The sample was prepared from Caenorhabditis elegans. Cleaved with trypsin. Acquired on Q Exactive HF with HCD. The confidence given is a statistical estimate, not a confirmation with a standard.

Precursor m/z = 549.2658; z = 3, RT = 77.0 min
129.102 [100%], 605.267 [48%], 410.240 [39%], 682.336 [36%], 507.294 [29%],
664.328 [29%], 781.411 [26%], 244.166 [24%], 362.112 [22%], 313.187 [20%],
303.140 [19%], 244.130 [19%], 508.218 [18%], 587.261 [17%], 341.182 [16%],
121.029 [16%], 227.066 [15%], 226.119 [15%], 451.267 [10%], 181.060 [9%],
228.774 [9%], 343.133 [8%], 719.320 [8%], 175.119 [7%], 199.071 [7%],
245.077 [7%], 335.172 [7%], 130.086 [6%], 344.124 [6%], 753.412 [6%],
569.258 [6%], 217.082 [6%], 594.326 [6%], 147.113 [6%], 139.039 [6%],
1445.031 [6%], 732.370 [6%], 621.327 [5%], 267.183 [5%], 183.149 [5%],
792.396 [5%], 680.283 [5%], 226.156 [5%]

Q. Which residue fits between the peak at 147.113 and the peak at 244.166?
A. Measured gap 97.053 versus residue mass 97.053: a match to proline (P).

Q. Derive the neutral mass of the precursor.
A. That works out to 1644.776 Da: (m/z − 1.00728) × 3.

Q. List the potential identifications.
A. {"EDVDKLVQNPPS[Phospho]PK": "99%"}

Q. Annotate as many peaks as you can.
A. y1-H2O at 129.102, y1-NH3 at 130.086, y1 at 147.113, a2 at 217.082, y2-H2O at 226.156, b2-H2O at 227.066, internal DK at 244.130, y2 at 244.166, b2 at 245.077, y5 2+ at 303.140, y3-H3PO4 at 313.187, internal PPS[Phospho] at 362.112, y4-H3PO4 at 410.240, y5-H3PO4 at 507.294, y4 at 508.218, b5-H2O at 569.258, b5 at 587.261, y5 at 605.267, y6-H3PO4 at 621.327, b6-H2O at 682.336, y6 at 719.320, b7-H2O at 781.411

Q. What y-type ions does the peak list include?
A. y1, y2, y4, y5 and y6.

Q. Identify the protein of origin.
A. WW domain-containing protein (tcer-1, Q95PX7), residues 382 to 395.

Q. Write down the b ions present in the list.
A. b2 and b5.